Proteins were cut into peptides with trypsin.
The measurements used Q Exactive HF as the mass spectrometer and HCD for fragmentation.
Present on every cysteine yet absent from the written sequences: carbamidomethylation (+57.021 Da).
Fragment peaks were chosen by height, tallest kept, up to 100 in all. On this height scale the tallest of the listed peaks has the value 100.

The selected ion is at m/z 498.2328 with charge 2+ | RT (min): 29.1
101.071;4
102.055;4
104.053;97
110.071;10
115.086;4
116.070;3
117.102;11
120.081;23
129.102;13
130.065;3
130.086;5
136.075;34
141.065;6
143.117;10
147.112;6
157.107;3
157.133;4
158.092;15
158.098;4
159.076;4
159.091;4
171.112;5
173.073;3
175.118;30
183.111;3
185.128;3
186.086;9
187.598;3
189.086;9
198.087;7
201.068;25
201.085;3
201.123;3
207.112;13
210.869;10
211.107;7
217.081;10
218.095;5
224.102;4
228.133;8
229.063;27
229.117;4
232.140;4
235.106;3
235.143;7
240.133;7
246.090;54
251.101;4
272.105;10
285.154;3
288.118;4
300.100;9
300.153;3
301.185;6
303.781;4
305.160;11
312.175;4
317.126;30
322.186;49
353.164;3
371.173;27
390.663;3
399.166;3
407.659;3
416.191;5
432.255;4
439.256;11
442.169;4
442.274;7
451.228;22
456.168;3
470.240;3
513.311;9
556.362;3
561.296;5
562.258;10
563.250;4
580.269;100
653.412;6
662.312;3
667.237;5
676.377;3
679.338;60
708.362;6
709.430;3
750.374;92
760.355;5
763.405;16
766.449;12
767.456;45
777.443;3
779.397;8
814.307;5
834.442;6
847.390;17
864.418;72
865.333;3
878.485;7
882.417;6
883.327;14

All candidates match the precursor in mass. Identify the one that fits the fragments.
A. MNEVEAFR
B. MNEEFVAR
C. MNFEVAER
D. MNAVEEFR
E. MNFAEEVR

D, namely MNAVEEFR.

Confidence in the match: confident
Peak identities:
- y4+, 580.269
- imm M, 104.053
- y6+, 750.374
- y7+, 864.418
- y5+, 679.338
- b2+, 246.090
- y2+, 322.186
- y1+, 175.118
- b3+, 317.126
- b2-NH3+, 229.063
- imm F, 120.081
- y3+, 451.228
- y7-NH3+, 847.390
- y1-NH3+, 158.092
- y2-NH3+, 305.160
- y4-H2O+, 562.258
- internal AV-CO, 143.117
- b3-NH3+, 300.100
- internal NA, 186.086
- internal VE-H2O, 211.107
- internal AV, 171.112
- a2+, 218.095
- b4+, 416.191
- internal VE, 229.117
- imm E, 102.055
- internal VE-CO, 201.123
- internal AVE, 300.153
- y1-H2O+, 157.107
- b4-NH3+, 399.166
- internal NAV, 285.154
- y5-NH3+, 662.312